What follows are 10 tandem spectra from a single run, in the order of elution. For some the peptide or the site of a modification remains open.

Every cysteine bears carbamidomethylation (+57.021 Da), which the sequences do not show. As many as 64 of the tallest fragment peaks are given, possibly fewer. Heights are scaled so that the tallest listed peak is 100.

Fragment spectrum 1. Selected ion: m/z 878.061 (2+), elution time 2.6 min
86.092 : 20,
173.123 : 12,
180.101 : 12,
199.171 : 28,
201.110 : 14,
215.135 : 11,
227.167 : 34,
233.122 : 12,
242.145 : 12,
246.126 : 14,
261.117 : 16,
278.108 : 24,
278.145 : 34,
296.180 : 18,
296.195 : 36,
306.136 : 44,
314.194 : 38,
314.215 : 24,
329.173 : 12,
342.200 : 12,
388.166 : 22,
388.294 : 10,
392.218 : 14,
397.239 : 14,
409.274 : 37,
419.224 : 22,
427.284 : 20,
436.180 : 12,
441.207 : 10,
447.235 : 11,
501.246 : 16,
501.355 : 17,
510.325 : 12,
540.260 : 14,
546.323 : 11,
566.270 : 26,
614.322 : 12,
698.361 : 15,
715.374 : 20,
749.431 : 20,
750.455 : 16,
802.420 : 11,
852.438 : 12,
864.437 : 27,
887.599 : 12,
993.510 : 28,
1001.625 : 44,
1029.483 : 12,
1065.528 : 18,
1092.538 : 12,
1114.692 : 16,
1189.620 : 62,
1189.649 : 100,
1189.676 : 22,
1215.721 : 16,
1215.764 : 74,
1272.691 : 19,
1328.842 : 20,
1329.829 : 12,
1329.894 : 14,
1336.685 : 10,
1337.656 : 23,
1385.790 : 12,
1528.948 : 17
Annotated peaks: y3 at 388.294 | y8 at 1001.625 | y9 at 1114.692 | y10 at 1215.764 | y11 at 1328.842 | y13 at 1528.948 | b3 at 314.215 | b4 at 427.284 | b3-H2O at 296.195 | b4-H2O at 409.274
Putative IDs:
1. LLSLITLNCIILLKK - 90%
Order not shown by the fragments: N8-L12, L13-K15

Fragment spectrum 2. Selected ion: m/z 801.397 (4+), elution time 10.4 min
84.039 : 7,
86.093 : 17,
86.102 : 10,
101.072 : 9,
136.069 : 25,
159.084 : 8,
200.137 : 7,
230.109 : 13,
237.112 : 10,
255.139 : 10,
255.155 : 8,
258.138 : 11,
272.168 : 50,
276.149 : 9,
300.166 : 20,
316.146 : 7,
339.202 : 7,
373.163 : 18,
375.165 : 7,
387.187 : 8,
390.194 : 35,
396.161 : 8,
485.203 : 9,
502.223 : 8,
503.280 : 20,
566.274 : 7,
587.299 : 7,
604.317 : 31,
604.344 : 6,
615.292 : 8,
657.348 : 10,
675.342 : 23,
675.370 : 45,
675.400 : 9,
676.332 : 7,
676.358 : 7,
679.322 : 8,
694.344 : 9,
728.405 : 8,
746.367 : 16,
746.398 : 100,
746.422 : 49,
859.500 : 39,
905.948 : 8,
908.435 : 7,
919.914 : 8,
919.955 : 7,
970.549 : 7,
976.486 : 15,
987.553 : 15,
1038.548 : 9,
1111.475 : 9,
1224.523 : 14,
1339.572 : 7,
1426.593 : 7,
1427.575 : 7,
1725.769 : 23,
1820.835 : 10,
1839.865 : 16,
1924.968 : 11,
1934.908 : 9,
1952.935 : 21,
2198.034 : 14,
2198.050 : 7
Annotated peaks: y2 at 276.149 | y3 at 390.194 | y4 at 503.280 | y5 at 604.317 | y6 at 675.370 | y7 at 746.398 | y8 at 859.500 | y9 at 987.553 | b2 at 300.166 | b4 at 502.223 | b14 at 1725.769 | b15^2 at 919.914 | y3-NH3 at 373.163 | y5-NH3 at 587.299 | y6-H2O at 657.348 | y7-H2O at 728.405 | b15-H2O at 1820.835 | b16-NH3 at 1934.908 | b18-H2O at 2198.034 | LSD internal at 316.146 | imm. L/I at 86.093 | imm. Q at 101.072
Putative IDs:
1. WLSDLCQEQGIEHEIIYTQIAATINEK - 85%
2. anything else - 15%
Order not shown by the fragments: W1-L2, S3-D4, L5-E14, I16-T18, E26-K27

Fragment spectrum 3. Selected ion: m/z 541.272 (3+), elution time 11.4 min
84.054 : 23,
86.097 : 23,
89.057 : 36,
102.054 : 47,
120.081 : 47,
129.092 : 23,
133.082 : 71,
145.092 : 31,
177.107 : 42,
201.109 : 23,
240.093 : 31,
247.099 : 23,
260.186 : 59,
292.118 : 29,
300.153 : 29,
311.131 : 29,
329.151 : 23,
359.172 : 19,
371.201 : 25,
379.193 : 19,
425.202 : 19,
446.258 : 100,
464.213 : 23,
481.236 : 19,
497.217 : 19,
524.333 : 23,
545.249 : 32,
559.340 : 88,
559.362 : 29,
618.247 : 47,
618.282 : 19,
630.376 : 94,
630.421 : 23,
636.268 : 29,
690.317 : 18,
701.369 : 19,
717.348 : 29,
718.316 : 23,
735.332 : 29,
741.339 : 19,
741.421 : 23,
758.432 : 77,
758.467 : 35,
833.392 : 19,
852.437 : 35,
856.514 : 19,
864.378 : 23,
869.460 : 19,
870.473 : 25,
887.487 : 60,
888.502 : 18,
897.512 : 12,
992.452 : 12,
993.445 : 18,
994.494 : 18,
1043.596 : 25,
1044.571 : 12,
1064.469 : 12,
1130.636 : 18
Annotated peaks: y4 at 446.258 | y5 at 559.340 | y6 at 630.376 | y7 at 758.432 | y8 at 887.487 | b7 at 636.268 | b8 at 735.332 | b9 at 864.378 | b10 at 992.452 | y7-NH3 at 741.421 | y8-H2O at 869.460 | y8-NH3 at 870.473 | b7-H2O at 618.247 | imm. L/I at 86.097 | imm. E at 102.054 | imm. F at 120.081
Putative IDs:
1. ATGDFSGVEQALADLK - 90%
Order not shown by the fragments: A1-G7, A13-K16

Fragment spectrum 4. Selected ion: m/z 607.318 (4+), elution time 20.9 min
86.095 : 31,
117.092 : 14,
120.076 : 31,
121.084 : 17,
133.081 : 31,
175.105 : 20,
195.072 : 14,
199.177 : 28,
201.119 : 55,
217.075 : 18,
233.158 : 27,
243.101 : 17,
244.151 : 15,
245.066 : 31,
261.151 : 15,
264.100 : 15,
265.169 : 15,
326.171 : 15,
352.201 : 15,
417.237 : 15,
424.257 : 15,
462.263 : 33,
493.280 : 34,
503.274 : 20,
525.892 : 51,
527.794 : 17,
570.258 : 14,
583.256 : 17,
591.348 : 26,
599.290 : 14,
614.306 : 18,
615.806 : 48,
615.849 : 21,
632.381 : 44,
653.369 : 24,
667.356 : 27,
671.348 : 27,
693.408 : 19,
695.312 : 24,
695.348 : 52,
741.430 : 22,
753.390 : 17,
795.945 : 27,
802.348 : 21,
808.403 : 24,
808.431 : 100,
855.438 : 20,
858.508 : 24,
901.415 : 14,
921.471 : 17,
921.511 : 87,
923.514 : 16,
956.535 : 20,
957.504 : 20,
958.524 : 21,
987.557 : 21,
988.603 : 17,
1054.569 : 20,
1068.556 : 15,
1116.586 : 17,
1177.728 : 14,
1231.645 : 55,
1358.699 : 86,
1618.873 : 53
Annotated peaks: y8^2 at 493.280 | y9 at 1116.586 | y11 at 1358.699 | y12^2 at 753.390 | y13 at 1618.873 | b6 at 695.348 | b7 at 808.431 | b8 at 921.511 | b9 at 1068.556 | y7-NH3 at 855.438 | y11-NH3^2 at 671.348 | THL internal at 352.201 | imm. L/I at 86.095
Putative IDs:
1. DEVTHLILFQNMINALRNER - 90%
Order not shown by the fragments: D1-L6, Q10-N11, I13-R20

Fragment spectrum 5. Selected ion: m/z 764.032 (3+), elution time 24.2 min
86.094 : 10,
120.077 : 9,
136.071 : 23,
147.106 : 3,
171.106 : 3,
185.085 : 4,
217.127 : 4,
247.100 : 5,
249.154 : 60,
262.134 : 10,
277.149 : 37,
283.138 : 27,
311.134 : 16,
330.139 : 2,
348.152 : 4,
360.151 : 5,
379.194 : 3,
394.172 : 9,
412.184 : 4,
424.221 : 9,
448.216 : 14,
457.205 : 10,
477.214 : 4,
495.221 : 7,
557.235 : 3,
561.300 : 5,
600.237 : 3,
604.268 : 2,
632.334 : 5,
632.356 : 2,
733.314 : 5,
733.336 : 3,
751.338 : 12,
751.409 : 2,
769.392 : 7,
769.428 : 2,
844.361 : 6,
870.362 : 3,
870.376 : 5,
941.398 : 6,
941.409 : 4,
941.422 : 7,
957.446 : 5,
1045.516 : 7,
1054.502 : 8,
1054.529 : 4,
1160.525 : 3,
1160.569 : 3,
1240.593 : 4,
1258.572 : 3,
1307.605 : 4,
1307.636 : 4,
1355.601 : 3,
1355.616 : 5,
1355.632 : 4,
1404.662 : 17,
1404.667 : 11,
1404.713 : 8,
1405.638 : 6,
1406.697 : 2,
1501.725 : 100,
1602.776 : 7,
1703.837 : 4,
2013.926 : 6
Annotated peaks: y2 at 262.134 | y3 at 448.216 | y4 at 561.300 | y5 at 632.334 | y6 at 769.392 | y8 at 1045.516 | y9 at 1160.525 | y10 at 1307.605 | y11 at 1404.662 | y12 at 1501.725 | y13 at 1602.776 | y14 at 1703.837 | y16 at 2013.926 | b2 at 277.149 | b3 at 424.221 | a2 at 249.154 | PFD internal at 360.151 | FYT-H2O internal at 394.172 | FYT internal at 412.184 | PPFD internal at 457.205 | PPFDFE internal at 733.314 | imm. L/I at 86.094 | imm. F at 120.077
Putative IDs:
1. IYFYTTPPFDFEHALWDK - 99%
Order not shown by the fragments: I1-Y2, F11-E12, D17-K18

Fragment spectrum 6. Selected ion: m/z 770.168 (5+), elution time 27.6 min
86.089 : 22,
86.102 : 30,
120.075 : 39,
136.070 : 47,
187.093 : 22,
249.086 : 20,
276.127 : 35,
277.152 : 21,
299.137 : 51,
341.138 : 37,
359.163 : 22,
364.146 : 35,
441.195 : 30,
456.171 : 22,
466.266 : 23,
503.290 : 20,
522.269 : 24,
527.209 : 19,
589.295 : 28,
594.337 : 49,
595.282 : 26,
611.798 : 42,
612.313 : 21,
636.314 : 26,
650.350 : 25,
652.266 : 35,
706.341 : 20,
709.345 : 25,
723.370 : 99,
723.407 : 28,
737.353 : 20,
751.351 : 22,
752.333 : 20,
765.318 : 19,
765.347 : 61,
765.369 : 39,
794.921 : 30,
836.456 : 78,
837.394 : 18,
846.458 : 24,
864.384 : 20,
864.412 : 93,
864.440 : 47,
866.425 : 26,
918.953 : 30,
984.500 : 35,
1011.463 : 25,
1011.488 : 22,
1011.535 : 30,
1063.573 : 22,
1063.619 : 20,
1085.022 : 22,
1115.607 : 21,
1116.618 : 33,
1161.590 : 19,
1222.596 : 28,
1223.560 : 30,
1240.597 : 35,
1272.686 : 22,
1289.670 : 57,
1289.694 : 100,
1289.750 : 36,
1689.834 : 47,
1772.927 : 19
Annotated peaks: y4 at 594.337 | y5 at 723.370 | y6 at 836.456 | y8 at 1063.573 | y10 at 1289.694 | y13^2 at 794.921 | y14 at 1689.834 | y15^2 at 918.953 | b5 at 522.269 | b6 at 636.314 | b7 at 765.347 | b8 at 864.412 | b9 at 1011.488 | b11 at 1240.597 | y5-NH3 at 706.341 | y7-H2O^2 at 466.266 | y17-NH3^2 at 1011.463 | b11-H2O at 1222.596 | b11-NH3 at 1223.560 | b11-H2O^2 at 611.798 | a7 at 737.353 | LY internal at 277.152
Putative IDs:
1. IGVHDNEVFQTLYYEAMM(+15.99)TGQNPENLIEQYRK - 80%
2. IGVHDNEVFQTLYYEAM(+15.99)MTGQNPENLIEQYRK - 10%
The peaks do not settle the modification site.

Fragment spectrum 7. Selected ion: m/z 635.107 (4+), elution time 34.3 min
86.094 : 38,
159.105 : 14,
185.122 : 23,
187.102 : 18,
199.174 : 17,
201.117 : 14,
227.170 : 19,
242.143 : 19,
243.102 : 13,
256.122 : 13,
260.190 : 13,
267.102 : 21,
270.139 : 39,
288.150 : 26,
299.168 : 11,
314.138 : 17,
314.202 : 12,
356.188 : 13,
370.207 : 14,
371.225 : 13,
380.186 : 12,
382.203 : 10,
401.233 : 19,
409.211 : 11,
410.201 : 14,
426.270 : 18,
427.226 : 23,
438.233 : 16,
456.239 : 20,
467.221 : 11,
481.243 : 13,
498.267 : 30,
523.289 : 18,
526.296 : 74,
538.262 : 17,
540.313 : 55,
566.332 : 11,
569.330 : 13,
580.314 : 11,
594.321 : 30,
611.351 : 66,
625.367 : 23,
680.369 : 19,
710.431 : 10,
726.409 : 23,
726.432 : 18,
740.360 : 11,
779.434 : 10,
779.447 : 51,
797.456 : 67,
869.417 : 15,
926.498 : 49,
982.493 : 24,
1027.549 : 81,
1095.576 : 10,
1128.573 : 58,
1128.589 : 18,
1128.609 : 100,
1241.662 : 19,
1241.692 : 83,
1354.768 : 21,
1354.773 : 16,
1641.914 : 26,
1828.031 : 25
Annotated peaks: y4 at 526.296 | y5 at 625.367 | y6 at 726.409 | y8 at 926.498 | y9 at 1027.549 | y10 at 1128.589 | y11 at 1241.662 | y12 at 1354.768 | y15 at 1641.914 | y17 at 1828.031 | b4 at 426.270 | b5 at 540.313 | b6 at 611.351 | b7 at 710.431 | b8 at 797.456 | y3-H2O at 371.225 | b5-NH3 at 523.289 | b6-NH3 at 594.321 | b8-H2O at 779.447 | TVHE internal at 467.221 | imm. L/I at 86.094
Putative IDs:
1. IALQNAVSVSSLLLTTEATVHEIK - 99%
Order not shown by the fragments: I1-Q4, S10-L12, E17-A18, H21-K24

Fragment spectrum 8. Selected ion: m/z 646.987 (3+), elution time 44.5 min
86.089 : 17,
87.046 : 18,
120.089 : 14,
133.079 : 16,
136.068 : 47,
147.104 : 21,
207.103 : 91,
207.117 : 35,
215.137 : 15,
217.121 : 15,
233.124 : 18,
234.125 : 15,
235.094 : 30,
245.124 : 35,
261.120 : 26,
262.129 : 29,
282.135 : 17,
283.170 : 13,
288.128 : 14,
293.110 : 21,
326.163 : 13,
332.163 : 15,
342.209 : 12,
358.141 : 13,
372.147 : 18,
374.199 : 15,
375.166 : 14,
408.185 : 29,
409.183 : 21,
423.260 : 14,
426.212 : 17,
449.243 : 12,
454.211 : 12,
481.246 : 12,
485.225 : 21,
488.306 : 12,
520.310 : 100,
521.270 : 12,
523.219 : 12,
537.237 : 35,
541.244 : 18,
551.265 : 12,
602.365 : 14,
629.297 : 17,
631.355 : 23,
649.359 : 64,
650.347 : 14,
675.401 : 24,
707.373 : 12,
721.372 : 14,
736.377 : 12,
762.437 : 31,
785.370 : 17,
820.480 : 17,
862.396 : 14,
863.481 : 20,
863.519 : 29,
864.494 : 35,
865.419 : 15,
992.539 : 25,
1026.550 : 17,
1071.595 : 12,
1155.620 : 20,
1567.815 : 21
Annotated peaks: y3 at 423.260 | y4 at 520.310 | y5 at 649.359 | y6 at 762.437 | y7 at 863.481 | y8 at 992.539 | y5-H2O at 631.355 | a2 at 207.117 | PFYE internal at 537.237
Putative IDs:
1. SFFSAPFYETIEPYLK - 90%
Order not shown by the fragments: S1-Y8, Y14-K16

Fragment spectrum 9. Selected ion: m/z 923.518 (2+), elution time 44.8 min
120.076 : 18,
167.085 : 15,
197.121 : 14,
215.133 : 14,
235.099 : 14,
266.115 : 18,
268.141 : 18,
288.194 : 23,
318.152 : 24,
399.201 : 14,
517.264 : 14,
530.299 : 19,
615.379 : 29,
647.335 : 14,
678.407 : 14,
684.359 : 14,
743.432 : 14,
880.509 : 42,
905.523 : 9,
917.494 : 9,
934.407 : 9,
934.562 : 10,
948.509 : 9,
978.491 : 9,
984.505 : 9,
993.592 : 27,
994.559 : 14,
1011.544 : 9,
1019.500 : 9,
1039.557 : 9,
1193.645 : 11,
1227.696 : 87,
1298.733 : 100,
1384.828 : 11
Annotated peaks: y7 at 880.509 | y8 at 993.592 | y10 at 1227.696 | y11 at 1298.733 | b5-H2O at 530.299
Putative IDs:
1. VFSTIASFLHQVVELR - 90%
Order not shown by the fragments: V1-I5, S7-F8, H10-R16

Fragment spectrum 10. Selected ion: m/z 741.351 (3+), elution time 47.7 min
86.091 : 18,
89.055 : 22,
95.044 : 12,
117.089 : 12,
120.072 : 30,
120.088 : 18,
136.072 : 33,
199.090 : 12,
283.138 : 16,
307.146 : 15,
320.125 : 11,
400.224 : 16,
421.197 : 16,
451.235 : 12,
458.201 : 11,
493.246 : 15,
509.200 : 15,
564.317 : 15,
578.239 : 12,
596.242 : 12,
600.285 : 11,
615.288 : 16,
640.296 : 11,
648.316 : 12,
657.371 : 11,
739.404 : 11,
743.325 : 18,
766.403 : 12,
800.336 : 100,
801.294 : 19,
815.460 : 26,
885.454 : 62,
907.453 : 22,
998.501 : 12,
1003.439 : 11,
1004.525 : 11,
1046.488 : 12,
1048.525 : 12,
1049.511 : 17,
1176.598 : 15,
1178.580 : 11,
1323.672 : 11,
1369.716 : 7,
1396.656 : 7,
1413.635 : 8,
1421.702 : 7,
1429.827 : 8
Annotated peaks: y2 at 307.146 | y4 at 509.200 | y5 at 596.242 | y7 at 800.336 | y9 at 1046.488 | b7 at 885.454 | b8 at 1048.525 | b9 at 1176.598 | b10 at 1323.672 | y5-H2O at 578.239 | FVGF internal at 451.235
Putative IDs:
1. KGYFELFYQFVGFSDSCK - 90%
Order not shown by the fragments: K1-F7, G12-F13, D15-S16, C17-K18

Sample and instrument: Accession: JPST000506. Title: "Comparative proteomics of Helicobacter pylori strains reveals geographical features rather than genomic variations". Conditions of this sample: organism: Helicobacter pylori. The peptides result from digestion with trypsin.